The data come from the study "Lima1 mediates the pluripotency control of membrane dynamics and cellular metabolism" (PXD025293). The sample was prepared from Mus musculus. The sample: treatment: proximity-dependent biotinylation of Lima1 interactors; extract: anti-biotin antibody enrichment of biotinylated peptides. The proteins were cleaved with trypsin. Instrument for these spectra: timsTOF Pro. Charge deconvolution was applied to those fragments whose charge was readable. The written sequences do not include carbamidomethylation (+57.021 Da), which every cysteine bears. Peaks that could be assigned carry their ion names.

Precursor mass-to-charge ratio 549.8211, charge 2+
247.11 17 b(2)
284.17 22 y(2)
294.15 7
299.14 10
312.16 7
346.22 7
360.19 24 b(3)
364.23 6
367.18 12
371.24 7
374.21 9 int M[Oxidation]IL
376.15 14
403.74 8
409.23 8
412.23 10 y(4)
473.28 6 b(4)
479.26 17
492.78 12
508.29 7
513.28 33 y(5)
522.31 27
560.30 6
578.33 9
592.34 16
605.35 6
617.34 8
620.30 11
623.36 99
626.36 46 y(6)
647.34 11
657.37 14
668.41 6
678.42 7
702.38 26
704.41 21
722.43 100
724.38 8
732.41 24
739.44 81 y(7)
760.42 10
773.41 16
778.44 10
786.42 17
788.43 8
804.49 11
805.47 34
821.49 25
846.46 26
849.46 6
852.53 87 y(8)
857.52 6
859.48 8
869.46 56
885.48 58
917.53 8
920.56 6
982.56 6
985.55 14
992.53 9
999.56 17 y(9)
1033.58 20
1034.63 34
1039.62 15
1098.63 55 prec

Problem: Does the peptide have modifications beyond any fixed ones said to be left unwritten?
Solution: Yes - oxidation on M2.

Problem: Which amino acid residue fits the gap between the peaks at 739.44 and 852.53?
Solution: Here the gap is 113.09, a match for leucine or isoleucine (L/I) with its residue mass of 113.08.

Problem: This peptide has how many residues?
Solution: The peptide is 10 residues long.

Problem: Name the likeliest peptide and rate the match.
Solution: VM[Oxidation]ILITGAHK [near certain, 99%]

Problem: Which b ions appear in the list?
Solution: b2, b3 and b4.

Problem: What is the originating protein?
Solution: Glucosamine-6-phosphate deaminase 1 (Gnpda1, O88958), residues 199 to 208; the same sequence is also encoded elsewhere (other genes: 1).

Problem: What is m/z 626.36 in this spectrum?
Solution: m/z 626.36 is y(6): the last 6 residues (ITGAHK), charge 1+.